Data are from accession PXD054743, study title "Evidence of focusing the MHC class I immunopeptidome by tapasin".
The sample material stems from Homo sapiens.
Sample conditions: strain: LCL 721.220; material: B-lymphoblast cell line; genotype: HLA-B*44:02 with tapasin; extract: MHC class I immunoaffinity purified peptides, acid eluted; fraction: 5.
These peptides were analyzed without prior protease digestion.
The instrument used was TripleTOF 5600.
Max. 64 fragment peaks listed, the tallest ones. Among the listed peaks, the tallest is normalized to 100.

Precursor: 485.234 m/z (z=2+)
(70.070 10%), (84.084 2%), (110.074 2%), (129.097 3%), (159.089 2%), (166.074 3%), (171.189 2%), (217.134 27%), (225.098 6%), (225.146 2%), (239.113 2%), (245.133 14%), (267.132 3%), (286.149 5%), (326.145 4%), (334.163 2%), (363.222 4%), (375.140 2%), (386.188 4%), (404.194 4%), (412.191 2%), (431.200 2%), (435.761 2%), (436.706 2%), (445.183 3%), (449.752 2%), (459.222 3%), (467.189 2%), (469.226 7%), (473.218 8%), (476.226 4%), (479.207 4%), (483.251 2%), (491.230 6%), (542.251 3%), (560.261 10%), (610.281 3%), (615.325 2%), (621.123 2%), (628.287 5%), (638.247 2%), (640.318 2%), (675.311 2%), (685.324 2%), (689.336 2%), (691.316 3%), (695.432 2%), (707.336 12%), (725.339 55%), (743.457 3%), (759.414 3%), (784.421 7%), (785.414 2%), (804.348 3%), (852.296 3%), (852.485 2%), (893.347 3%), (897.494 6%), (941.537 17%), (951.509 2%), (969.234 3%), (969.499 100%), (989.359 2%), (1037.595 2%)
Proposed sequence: PFPHSHTF - high, 99%
Mods: none
Chemical formula: C47H60N12O11
Theoretical neutral mass: 968.4505 Da
From protein: A-kinase anchor protein 11 (AKAP11, Q9UKA4)
Protein positions: 1065-1072
Taxon: Homo sapiens
Observed mass: 968.453 Da
Interpreted peaks:
immonium H	110.074
a2	217.134
b2	245.133
y2	267.132
internal SHT	326.145
y3-H2O	386.188
y3	404.194
y7^2+	436.706
y4-H2O	473.218
prec-H2O^2+	476.226
y4	491.230
internal PHSHT	560.261
y5-H2O	610.281
y5	628.287
b6-H2O	685.324
y6-H2O	707.336
y6	725.339